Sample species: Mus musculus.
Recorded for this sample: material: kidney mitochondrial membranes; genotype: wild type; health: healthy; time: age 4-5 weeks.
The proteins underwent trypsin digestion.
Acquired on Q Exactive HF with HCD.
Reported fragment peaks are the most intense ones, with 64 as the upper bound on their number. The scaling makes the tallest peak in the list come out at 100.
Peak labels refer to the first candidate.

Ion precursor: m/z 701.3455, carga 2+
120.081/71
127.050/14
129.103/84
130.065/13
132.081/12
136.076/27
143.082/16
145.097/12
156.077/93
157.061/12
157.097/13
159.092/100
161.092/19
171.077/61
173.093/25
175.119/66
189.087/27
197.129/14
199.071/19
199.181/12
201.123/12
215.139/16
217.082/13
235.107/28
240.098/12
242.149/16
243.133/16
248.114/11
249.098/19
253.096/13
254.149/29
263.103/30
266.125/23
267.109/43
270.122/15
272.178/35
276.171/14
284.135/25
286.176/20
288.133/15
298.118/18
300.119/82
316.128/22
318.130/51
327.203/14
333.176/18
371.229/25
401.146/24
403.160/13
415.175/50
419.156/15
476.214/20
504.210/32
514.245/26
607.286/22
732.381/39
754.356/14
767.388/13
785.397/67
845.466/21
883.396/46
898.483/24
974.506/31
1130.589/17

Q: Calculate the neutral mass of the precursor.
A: 1400.676 Da, the result of (m/z minus 1.00728) times 2.

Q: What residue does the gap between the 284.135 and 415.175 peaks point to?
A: The peaks are 131.040 apart, matching methionine (M) with residue mass 131.040.

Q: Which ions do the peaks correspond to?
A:
156.08,y1
159.09,imm(W)
161.09,a2
171.08,b2-H2O
189.09,b2
266.13,y2-H2O
267.11,y2-NH3
284.14,y2
300.12,b3-H2O
318.13,b3
371.23,internal-GTLV
403.16,internal-SEW
415.18,y3
476.21,a4
504.21,b4
514.25,y4
767.39,y7-H2O
785.40,y7
898.48,y8

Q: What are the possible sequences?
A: TSEWIGTLVMQH
Confidence in the match: 0.99
Other contenders: none close